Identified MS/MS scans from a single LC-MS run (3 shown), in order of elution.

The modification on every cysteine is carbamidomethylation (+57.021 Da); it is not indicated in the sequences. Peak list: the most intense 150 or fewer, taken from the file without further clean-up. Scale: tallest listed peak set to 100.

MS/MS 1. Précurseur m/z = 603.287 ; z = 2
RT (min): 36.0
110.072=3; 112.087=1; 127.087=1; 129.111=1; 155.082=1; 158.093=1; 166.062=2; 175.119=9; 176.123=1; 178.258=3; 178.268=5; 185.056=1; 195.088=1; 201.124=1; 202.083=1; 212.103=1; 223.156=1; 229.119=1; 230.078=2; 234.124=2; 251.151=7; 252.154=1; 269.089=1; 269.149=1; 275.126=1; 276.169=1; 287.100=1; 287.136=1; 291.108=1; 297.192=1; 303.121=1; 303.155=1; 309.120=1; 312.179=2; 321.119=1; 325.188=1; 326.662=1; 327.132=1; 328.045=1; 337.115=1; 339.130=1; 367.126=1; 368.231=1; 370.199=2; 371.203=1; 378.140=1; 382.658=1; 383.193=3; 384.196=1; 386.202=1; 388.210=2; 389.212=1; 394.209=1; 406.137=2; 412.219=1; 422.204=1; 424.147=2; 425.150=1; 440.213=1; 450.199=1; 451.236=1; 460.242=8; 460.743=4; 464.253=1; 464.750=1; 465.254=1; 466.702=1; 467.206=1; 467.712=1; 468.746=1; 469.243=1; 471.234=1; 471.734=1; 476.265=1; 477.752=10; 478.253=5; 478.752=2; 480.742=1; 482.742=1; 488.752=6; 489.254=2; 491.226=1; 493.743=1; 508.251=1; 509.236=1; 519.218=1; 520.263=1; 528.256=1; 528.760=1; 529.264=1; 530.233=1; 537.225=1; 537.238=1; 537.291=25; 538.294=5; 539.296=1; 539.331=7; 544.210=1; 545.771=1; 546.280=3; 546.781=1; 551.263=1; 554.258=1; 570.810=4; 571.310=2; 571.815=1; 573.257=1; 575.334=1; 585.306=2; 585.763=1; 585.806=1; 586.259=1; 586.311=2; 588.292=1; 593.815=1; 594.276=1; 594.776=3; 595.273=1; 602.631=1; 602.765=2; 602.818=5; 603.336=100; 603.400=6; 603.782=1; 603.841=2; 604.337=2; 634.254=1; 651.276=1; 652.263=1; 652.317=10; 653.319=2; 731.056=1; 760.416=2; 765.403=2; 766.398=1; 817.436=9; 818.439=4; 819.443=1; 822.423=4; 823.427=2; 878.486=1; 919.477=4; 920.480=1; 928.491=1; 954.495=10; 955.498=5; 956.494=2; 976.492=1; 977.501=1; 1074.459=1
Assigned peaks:
175.119: y1+
312.179: y2+
537.291: y4+
652.317: y5+
326.662: y5++
765.403: y6+
822.423: y7+
919.477: y8+
460.242: y8++
976.492: y9+
488.752: y9++
545.771: y10++
230.078: b2+
287.100: b3+
554.258: b6+
158.093: y1-NH3+
520.263: y4-NH3+
451.236: y8-H2O++
269.089: b3-H2O+
367.126: b4-NH3+
424.147: b5-NH3+
651.276: b7-H2O+
652.263: b7-NH3+
202.083: a2+
594.276: precursor-H2O++
594.776: precursor-NH3++
127.087: internal-GP-CO
155.082: internal-GP
201.124: internal-ID-CO
212.103: internal-GPG
229.119: internal-ID
325.188: internal-GPGI
383.193: internal-PGID
110.072: immonium H
112.087: immonium R-NH3
176.123: y1+ M+1
384.196: internal-PGID M+1
425.150: b5-NH3+ M+1
460.743: y8++ M+1
489.254: y9++ M+1
538.294: y4+ M+1
539.296: y4+ M+2
595.273: precursor-NH3++ M+1
653.319: y5+ M+1
823.427: y7+ M+1
920.480: y8+ M+1
977.501: y9+ M+1
Assignment: DNGPGIDPQHR - 0.99
Share of listed intensity explained: 32%
Observed mass: 1204.559 Da
Likely co-fragmented peptide: LHHGGQVGLMR (2+), giving b2+ 251.151, b3+ 388.210, y4+ 476.265, y5+ 575.334, y7+ 760.416, y8+ 817.436, y9+ 954.495

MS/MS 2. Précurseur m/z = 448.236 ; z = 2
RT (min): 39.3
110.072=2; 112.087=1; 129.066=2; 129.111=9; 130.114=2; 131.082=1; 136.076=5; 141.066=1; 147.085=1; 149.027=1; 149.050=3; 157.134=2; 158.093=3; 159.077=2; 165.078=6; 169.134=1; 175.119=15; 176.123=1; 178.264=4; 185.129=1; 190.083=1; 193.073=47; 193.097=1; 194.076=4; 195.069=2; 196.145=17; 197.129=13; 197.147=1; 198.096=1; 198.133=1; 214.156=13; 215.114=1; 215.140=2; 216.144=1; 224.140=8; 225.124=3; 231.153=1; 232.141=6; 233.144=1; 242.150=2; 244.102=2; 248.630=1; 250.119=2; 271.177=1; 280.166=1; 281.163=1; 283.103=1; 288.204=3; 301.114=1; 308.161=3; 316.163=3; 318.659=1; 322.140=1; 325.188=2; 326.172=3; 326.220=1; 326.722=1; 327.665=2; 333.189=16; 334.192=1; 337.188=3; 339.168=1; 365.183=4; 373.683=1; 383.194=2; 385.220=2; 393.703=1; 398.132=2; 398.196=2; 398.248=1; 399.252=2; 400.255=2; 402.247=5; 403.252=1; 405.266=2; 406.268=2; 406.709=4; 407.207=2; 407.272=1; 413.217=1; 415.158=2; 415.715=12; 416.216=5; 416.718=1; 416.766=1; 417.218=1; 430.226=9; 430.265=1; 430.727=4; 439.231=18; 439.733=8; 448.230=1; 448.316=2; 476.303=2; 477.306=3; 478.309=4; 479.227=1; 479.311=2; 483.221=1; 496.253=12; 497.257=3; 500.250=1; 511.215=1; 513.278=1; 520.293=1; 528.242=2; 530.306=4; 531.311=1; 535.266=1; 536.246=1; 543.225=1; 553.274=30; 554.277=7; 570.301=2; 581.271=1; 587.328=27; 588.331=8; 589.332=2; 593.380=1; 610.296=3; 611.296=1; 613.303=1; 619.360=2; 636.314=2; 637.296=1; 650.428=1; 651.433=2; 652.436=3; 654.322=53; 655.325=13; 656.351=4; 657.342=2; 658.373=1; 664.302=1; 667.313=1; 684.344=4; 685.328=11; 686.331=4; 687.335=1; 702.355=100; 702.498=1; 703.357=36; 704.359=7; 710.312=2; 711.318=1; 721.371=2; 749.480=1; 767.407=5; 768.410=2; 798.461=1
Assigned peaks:
175.119: y1+
232.141: y2+
333.189: y3+
496.253: y4+
248.630: y4++
553.274: y5+
654.322: y6+
327.665: y6++
767.407: y7+
242.150: b2+
158.093: y1-NH3+
215.114: y2-NH3+
316.163: y3-NH3+
479.227: y4-NH3+
535.266: y5-H2O+
536.246: y5-NH3+
636.314: y6-H2O+
637.296: y6-NH3+
318.659: y6-H2O++
224.140: b2-H2O+
225.124: b2-NH3+
325.188: b3-H2O+
326.172: b3-NH3+
383.194: b4-NH3+
214.156: a2+
439.231: precursor-H2O++
322.140: internal-TGY
112.087: immonium R-NH3
136.076: immonium Y
176.123: y1+ M+1
233.144: y2+ M+1
334.192: y3+ M+1
439.733: precursor-H2O++ M+1
497.257: y4+ M+1
554.277: y5+ M+1
655.325: y6+ M+1
768.410: y7+ M+1
Assignment: QLTGYTGR - 0.99
Share of listed intensity explained: 34%
Observed mass: 894.457 Da

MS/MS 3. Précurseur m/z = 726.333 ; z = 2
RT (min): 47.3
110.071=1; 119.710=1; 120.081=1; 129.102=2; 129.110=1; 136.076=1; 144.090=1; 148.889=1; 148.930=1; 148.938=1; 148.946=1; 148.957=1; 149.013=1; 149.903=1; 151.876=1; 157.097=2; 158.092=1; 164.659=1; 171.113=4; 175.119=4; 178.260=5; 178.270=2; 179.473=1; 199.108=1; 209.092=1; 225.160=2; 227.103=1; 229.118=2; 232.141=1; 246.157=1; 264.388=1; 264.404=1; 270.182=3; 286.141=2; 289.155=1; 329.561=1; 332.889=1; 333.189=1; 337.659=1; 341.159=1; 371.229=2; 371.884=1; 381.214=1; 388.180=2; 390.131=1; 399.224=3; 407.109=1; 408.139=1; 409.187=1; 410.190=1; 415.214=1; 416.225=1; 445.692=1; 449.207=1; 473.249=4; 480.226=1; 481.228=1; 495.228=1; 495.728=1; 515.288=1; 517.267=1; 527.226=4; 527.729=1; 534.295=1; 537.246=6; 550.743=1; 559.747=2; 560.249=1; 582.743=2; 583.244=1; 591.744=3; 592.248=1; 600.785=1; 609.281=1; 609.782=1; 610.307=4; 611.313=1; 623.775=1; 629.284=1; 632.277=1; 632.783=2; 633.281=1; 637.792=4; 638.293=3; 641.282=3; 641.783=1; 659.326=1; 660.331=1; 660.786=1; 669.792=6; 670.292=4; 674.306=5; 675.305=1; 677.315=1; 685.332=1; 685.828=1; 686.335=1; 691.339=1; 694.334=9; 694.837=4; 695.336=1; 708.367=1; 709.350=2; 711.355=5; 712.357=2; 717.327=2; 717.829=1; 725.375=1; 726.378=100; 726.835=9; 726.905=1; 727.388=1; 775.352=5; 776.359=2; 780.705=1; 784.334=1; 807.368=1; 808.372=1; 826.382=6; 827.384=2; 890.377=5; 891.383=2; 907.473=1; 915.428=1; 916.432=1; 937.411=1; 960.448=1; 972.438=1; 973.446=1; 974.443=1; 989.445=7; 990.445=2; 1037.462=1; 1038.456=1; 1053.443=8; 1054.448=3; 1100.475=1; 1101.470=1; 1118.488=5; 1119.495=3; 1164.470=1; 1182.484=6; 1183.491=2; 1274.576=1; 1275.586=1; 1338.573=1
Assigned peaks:
175.119: y1+
232.141: y2+
333.189: y3+
480.226: y4+
537.246: y5+
674.306: y6+
337.659: y6++
775.352: y7+
388.180: y7++
890.377: y8+
445.692: y8++
1053.443: y9+
527.226: y9++
1182.484: y10+
591.744: y10++
641.282: y11++
1338.573: y12+
669.792: y12++
171.113: b2+
270.182: b3+
399.224: b4+
677.315: b6+
915.428: b8+
972.438: b9+
158.092: y1-NH3+
416.225: y4-CH4SO+
473.249: y5-CH4SO+
610.307: y6-CH4SO+
711.355: y7-CH4SO+
826.382: y8-CH4SO+
989.445: y9-CH4SO+
495.228: y9-CH4SO++
1118.488: y10-CH4SO+
1164.470: y10-H2O+
559.747: y10-CH4SO++
582.743: y10-H2O++
609.281: y11-CH4SO++
632.277: y11-H2O++
1274.576: y12-CH4SO+
637.792: y12-CH4SO++
660.786: y12-H2O++
381.214: b4-H2O+
449.207: b8-H2O++
371.229: a4+
694.334: precursor-CH4SO++
717.327: precursor-H2O++
129.102: internal-GV-CO
157.097: internal-GV
229.118: internal-VE
286.141: internal-GVE
390.131: internal-EYD-H2O
408.139: internal-EYD
110.071: immonium H
136.076: immonium Y
495.728: y9-CH4SO++ M+1
527.729: y9++ M+1
560.249: y10-CH4SO++ M+1
583.244: y10-H2O++ M+1
592.248: y10++ M+1
609.782: y11-CH4SO++ M+1
611.313: y6-CH4SO+ M+1
638.293: y12-CH4SO++ M+1
641.783: y11++ M+1
670.292: y12++ M+1
675.305: y6+ M+1
694.837: precursor-CH4SO++ M+1
695.336: precursor-CH4SO++ M+2
712.357: y7-CH4SO+ M+1
717.829: precursor-H2O++ M+1
776.359: y7+ M+1
827.384: y8-CH4SO+ M+1
891.383: y8+ M+1
916.432: b8+ M+1
973.446: b9+ M+1
974.443: b9+ M+2
990.445: y9-CH4SO+ M+1
1054.448: y9+ M+1
1119.495: y10-CH4SO+ M+1
1183.491: y10+ M+1
1275.586: y12-CH4SO+ M+1
Assignment: IGVEYDTHGM(+15.99)TGR - 0.99
Share of listed intensity explained: 55%
Observed mass: 1450.651 Da

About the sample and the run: The sample material stems from Rhizobium etli CFN 42. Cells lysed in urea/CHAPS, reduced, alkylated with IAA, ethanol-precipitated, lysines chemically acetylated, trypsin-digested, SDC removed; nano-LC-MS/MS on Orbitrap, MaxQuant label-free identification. Conditions of this sample: strain: CFN42; material: free-living cells; setting: free-living culture; time: 6 h growth; medium: minimal medium with ammonium chloride and succinate. Proteolysis was carried out with trypsin. The measurements used LTQ as the mass spectrometer and HCD for fragmentation.